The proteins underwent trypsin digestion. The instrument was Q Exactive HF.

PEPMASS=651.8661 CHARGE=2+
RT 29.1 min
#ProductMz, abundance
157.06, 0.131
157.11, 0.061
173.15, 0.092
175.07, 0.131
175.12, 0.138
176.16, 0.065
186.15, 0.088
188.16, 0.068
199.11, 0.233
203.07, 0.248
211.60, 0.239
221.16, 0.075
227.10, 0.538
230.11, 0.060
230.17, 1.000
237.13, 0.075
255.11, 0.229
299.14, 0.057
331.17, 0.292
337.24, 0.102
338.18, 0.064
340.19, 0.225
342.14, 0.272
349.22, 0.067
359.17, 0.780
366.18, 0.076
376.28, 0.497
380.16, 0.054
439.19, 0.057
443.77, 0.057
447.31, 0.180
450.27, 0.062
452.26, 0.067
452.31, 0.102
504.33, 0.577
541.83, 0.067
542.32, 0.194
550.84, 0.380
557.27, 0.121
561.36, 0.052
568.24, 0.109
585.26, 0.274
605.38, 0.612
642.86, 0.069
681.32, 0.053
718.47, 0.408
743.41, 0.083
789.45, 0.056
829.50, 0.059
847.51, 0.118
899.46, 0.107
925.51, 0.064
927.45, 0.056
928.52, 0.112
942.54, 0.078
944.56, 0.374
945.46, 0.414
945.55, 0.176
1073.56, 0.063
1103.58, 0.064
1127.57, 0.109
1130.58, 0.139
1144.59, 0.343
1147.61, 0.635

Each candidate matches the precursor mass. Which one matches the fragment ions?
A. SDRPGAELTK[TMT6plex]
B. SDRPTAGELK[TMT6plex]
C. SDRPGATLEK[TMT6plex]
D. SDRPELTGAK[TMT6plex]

D, SDRPELTGAK[TMT6plex]. Matched ions (b and y): 7 for A, 8 for B, 7 for C and 12 for D.

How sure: 0.99
Annotated peaks: 175.07 a2; 199.11 int. PE-CO; 203.07 b2; 227.10 int. PE; 230.11 int. TGA; 230.17 tag ion; 331.17 a3; 340.19 int. PEL; 342.14 b3-NH3; 359.17 b3; 376.28 y1; 439.19 b4-NH3; 447.31 y2; 504.33 y3; 541.83 y8-H2O^2+; 542.32 y8-NH3^2+; 550.84 y8^2+; 557.27 a5; 568.24 b5-NH3; 585.26 b5; 605.38 y4; 642.86 precursor-H2O^2+; 681.32 b6-NH3; 718.47 y5; 829.50 y6-H2O; 847.51 y6; 899.46 a9; 927.45 b9; 944.56 y7